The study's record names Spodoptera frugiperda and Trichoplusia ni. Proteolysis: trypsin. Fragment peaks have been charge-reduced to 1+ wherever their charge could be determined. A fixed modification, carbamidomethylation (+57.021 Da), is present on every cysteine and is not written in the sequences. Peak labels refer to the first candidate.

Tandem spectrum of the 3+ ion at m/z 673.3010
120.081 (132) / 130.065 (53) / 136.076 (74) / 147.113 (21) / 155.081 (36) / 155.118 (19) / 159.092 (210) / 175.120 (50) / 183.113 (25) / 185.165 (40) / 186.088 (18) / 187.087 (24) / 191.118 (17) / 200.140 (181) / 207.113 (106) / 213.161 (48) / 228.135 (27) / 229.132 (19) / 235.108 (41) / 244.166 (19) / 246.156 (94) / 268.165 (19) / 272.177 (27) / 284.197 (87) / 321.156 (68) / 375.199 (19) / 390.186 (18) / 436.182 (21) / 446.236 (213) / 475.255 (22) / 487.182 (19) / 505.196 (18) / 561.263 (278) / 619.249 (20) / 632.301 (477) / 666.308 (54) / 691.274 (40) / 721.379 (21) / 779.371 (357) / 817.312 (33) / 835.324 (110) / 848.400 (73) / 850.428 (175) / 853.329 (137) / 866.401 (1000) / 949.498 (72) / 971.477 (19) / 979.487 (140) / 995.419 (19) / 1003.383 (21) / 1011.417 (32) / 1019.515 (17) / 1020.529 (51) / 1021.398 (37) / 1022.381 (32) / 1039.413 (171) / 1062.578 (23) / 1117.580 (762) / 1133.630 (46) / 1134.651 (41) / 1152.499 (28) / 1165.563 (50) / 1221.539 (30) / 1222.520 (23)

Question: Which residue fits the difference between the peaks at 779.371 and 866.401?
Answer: Delta = 87.030; match: serine (S) (residue mass 87.032).

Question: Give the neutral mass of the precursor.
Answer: (m/z − 1.00728) × 3 = 2016.881 Da.

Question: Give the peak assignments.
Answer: 175.120 [y1 +R] | 246.156 [y2 +A] | 375.199 [y3 +E] | 446.236 [y4 +A] | 561.263 [y5 +D] | 632.301 [y6 +A] | 779.371 [y7 +F] | 390.186 [y7 2+] | 866.401 [y8 +S] | 979.487 [y9 +I] | 1165.563 [y10 +W] | 186.088 [b3 +AGG] | 436.182 [b5 +YS] | 853.329 [b10] | 1039.413 [b11 +W] | 1152.499 [b12 +I] | 229.132 [y2-NH3] | 848.400 [y8-H2O] | 619.249 [b8-H2O] | 835.324 [b10-H2O] | 1021.398 [b11-H2O] | 1011.417 [a11] | 207.113 [internal SF-CO] | 235.108 [internal SF] | 120.081 [imm F] | 136.076 [imm Y] | 159.092 [imm W]

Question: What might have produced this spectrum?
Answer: AGGYSGGSSEWISFADAEAR
Probability: 0.99

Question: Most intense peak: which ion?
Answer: The ion y8 accounts for m/z 866.401: the last 8 residues (SFADAEAR), charge 1+.